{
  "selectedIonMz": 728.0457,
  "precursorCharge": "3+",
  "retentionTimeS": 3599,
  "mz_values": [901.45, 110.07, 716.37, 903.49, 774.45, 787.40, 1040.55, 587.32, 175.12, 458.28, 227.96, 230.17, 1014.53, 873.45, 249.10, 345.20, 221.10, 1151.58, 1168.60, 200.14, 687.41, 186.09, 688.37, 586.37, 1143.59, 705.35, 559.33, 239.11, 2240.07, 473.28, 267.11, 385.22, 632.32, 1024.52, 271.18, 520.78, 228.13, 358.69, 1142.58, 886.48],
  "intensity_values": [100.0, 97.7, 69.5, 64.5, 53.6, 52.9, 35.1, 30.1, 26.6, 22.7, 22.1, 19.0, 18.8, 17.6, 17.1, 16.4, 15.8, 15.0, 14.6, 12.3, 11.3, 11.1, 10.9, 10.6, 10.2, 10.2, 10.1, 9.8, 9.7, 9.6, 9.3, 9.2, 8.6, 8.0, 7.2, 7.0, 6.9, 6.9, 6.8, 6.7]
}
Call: [TMT6plex]-DLEEANIQHESTLANLR [99%]
Modifications: a TMT 6/10/11-plex tag on the N-terminus
Calculated mass: 2181.1229 Da
Explained intensity: 89%
Backbone bonds with an ion: 14 of 16
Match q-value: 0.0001
Precursor neutral mass: 2181.115 Da
Identified fragments: 110.07 [H immonium] | 175.12 [y1] | 186.09 [int(AN)] | 200.14 [int(NI-28)] | 228.13 [int(NI)] | 230.17 [intact tag] | 239.11 [int(HE-28)] | 249.10 [int(HE-18)] | 267.11 [int(HE)] | 271.18 [y2-17] | 345.20 [b1] | 385.22 [y3-17] | 458.28 [b2] | 473.28 [y4] | 520.78 [y9^2] | 559.33 [a3] | 586.37 [y5] | 587.32 [b3] | 687.41 [y6] | 688.37 [a4] | 716.37 [b4] | 774.45 [y7] | 787.40 [b5] | 873.45 [a6] | 901.45 [b6] | 903.49 [y8] | 1014.53 [b7] | 1040.55 [y9] | 1142.58 [b8] | 1151.58 [y10-17] | 1168.60 [y10]

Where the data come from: Species of origin: Drosophila melanogaster. 18-24 h embryos lysed in NP40 buffer; anti-HA magnetic bead IP; methanol/chloroform precipitation, trypsin digestion, TMT10plex labelling, pooled; MudPIT (C18/SCX) nanoLC-MS/MS with data-dependent HCD on Orbitrap. The sample: material: embryos; time: 18-24 h after egg laying; extract: anti-HA immunoprecipitation; mixed conditions: BRWD3-HA IP and Oregon-R control IP, 3 replicates each. Proteins were digested with trypsin. Setup: Orbitrap Fusion, HCD.